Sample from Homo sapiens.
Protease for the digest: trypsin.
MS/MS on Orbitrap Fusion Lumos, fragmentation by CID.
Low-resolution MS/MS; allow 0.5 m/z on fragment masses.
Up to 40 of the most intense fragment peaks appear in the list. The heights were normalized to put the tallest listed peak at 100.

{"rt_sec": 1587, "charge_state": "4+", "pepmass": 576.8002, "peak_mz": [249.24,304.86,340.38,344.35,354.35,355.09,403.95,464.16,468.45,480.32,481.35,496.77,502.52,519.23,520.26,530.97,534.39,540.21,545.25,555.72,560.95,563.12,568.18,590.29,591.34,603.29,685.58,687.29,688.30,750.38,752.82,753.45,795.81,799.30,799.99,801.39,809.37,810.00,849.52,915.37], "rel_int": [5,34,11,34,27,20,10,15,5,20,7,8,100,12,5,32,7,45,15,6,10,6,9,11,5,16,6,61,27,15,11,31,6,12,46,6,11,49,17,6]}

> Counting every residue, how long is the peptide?
It has 18 residues.

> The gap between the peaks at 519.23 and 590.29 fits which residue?
Spacing 71.06 -> alanine (A), residue mass 71.04.

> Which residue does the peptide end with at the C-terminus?
R = arginine.

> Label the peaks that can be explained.
- 519.23: y4+
- 590.29: y5+ +A
- 687.29: y6+ +P
- 344.35: y6++
- 915.37: y8+ +DL
- 685.58: y12++
- 799.30: y14++ +VE
- 480.32: b2+ +[TMT6plex]-LH
- 304.86: b3++ +Q
- 354.35: b4++ +V
- 403.95: b5++ +V
- 468.45: b6++ +E
- 464.16: b10+++
- 752.82: b11++ +D
- 502.52: b11+++
- 809.37: b12++ +L
- 540.21: b12+++
- 481.35: b2+ 13C
- 520.26: y4+ 13C
- 688.30: y6+ 13C

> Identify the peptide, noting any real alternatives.
[TMT6plex]-LHQVVETSHEDLPASQER, 99%

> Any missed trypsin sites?
None present.